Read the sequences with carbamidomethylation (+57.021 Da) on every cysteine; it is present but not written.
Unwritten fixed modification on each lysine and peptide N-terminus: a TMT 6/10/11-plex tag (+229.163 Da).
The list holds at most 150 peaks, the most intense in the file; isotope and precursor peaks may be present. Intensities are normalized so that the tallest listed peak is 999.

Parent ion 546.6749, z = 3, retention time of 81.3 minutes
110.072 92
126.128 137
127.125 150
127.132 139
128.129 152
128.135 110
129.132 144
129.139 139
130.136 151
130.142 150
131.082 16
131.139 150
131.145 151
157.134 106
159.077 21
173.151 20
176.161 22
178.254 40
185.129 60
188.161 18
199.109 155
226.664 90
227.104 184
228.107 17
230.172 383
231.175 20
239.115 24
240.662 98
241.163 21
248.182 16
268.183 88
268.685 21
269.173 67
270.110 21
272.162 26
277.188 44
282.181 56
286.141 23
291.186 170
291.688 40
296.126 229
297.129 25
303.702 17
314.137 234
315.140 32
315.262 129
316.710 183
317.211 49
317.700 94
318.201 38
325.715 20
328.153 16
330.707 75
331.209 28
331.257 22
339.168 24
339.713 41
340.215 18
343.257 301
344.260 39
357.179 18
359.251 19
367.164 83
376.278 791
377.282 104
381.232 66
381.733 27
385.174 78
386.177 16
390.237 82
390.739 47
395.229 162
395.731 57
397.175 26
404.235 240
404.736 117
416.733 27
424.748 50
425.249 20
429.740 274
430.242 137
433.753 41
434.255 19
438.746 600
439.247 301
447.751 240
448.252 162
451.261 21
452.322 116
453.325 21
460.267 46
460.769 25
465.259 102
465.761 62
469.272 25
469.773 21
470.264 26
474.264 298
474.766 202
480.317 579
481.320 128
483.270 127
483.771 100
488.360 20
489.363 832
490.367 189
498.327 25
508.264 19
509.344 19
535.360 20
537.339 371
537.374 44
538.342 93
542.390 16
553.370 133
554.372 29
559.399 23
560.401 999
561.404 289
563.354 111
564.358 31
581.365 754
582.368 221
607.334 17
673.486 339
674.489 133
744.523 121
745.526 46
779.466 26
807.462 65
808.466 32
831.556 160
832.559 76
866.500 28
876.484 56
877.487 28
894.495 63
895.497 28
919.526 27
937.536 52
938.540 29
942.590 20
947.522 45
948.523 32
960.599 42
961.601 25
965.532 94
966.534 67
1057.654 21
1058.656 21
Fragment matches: y1 = 376.278, y2 = 489.363, y3 = 560.401, y4 = 673.486, y5 = 744.523, y6 = 831.556, y7 = 960.599, y8 = 1057.654, b1 = 343.257, b2 = 480.317, b2(2+) = 240.662, b3 = 581.365, b3(2+) = 291.186, b4(2+) = 339.713, b5 = 807.462, b5(2+) = 404.235, b6 = 894.495, b6(2+) = 447.751, b7 = 965.532, b7(2+) = 483.270, y1-17 = 359.251, y3-18 = 542.390, y7-18 = 942.590, b3-18 = 563.354, b3-18(2+) = 282.181, b4-18(2+) = 330.707, b5-18(2+) = 395.229, b6-18 = 876.484, b6-18(2+) = 438.746, b7-18 = 947.522, b7-18(2+) = 474.264, a1 = 315.262, a2 = 452.322, a3 = 553.370, a5 = 779.466, a6 = 866.500, a7 = 937.536, internal SA-28 = 131.082, internal AL-28 = 157.134, internal SA = 159.077, internal AL = 185.129, internal TP = 199.109, internal PE = 227.104, internal HT = 239.115, internal SAL = 272.162, internal PES-18 = 296.126, internal PES = 314.137, internal TPE = 328.153, internal PESA = 385.174, H immonium = 110.072, whole tag = 230.172, reporter = 126.128, reporter = 127.125, reporter = 127.132, reporter = 128.129, reporter = 128.135, reporter = 129.132, reporter = 129.139, reporter = 130.136, reporter = 130.142, reporter = 131.139, reporter = 131.145, internal PE+i = 228.107, whole tag+i = 231.175, b2(2+)+i = 241.163, b3(2+)+i = 291.688, internal PES-18+i = 297.129, internal PES+i = 315.140, b4-18(2+)+i = 331.209, b4(2+)+i = 340.215, b1+i = 344.260, y1+i = 377.282, internal PESA+i = 386.177, b5-18(2+)+i = 395.731, b5(2+)+i = 404.736, b6-18(2+)+i = 439.247, b6(2+)+i = 448.252, a2+i = 453.325, b7-18(2+)+i = 474.766, b2+i = 481.320, b7(2+)+i = 483.771, y2+i = 490.367, a3+i = 554.372, y3+i = 561.404, b3-18+i = 564.358, b3+i = 582.368, y4+i = 674.489, y5+i = 745.526, b5+i = 808.466, y6+i = 832.559, b6-18+i = 877.487, b6+i = 895.497, a7+i = 938.540, b7-18+i = 948.523, y7+i = 961.601, b7+i = 966.534, y8+i = 1058.656
Top hit: LHTPESALALK (prob. 0.99)
Calculated mass: 1636.9918 Da | Precursor error: +6.8 ppm | Bonds covered: 10 of 10 | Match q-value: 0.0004 | Organism: Desulfitobacterium hafniense | Order taken from the database: none

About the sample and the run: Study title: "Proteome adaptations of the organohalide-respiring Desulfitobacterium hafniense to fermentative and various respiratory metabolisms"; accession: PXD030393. Taxon: Desulfitobacterium hafniense DCB-2. Recorded for this sample: strain: DCB-2; material: cells; extract: OFF-Gel peptide fraction; fraction: 09. The peptides result from digestion with trypsin. Acquired on Orbitrap Fusion Lumos with HCD.